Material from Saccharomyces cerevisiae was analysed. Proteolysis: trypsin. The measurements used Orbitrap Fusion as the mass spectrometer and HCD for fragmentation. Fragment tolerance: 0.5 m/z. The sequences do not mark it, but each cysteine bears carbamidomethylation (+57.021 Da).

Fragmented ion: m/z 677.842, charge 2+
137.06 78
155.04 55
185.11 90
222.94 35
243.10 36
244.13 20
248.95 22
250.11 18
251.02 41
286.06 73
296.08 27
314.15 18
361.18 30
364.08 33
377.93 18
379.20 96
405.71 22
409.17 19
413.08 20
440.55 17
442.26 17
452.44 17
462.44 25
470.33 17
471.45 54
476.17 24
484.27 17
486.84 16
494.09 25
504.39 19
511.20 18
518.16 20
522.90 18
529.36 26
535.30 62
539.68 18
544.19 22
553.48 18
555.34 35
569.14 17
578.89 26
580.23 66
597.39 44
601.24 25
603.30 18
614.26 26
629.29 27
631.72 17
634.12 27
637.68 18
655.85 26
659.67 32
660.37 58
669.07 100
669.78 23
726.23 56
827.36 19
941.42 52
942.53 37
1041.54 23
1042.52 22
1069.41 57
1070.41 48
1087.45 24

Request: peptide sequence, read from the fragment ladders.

The precursor has m/z 677.842 and charge 2+, which gives a neutral mass of 1353.669 Da.

Here is the y series, read from the C-terminus and starting from water plus a proton (19.018):
y? 155.04: +136.02 = a stretch of undetermined residues
y? 286.06: +131.02 = M
y? 629.29: +343.23 = a stretch of undetermined residues
y? 1087.45: +458.16 = a stretch of undetermined residues
Spacing between the final y ion and MH+: 267.23 = a stretch of undetermined residues

The b-ion series, read from the N-terminus, with a start of 1.007 (one proton):
b? 484.27: +483.26 = a stretch of undetermined residues
b? 597.39: +113.12 = L/I
b? 726.23: +128.84 = E
b? 827.36: +101.13 = T
b? 941.42: +114.06 = N
b? 1069.41: +127.99 = K/Q
Delta mass, final b ion to full peptide (MH+ minus water): 267.26 = a stretch of undetermined residues

Given the precursor mass, the b ion at 484.27 and the y ion at 1087.45 break bonds that are 216.04 apart: tentatively D + T, or E + S, order unknown

That gives <gap 267.23><gap 216.04>LETN(K/Q)M<gap 136.02>; these steps do not settle the rest. L = Leu or Ile.

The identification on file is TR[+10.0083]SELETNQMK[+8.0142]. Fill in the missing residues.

TR[+10.0083] weighs 267.157, for the gap of 267.23.
SE weighs 216.075, for the gap of 216.04.
K[+8.0142] weighs 136.109, for the gap of 136.02.
Whole peptide: calculated 1353.668 Da, measured 1353.669.

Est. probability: 99%
Peak annotations: y1-H2O at 137.06 | y1 at 155.04 | b2-NH3 at 251.02 | y2 at 286.06 | b4 at 484.27 | y4-NH3 at 511.20 | b9^2 or y9-H2O^2 at 535.30 | y9^2 at 544.19 | b5-NH3 at 580.23 | b5 at 597.39 | y5 at 629.29 | parent-H2O^2 at 669.07 | b6 at 726.23 | b7 at 827.36 | b8 at 941.42 | b8 isotope at 942.53 | b9 at 1069.41 | b9 isotope at 1070.41 | y9 at 1087.45